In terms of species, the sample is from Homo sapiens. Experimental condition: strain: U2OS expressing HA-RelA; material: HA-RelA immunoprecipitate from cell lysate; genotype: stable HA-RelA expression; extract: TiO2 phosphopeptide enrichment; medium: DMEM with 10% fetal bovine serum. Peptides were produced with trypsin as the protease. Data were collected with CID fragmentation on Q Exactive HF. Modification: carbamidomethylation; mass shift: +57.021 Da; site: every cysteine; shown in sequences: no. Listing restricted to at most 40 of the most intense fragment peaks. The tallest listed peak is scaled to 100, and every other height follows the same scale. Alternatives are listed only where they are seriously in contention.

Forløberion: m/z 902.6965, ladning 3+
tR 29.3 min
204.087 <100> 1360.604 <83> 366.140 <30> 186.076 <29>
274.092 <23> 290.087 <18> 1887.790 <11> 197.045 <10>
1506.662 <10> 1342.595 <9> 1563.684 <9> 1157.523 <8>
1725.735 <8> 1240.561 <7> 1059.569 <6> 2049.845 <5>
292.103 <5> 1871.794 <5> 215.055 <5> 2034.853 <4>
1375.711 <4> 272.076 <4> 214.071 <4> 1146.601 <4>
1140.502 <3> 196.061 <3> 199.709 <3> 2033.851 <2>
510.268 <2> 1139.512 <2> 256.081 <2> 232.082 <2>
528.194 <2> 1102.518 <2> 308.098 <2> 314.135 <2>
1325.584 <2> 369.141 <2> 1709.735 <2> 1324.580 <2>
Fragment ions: none
Peptide: no peptide assigned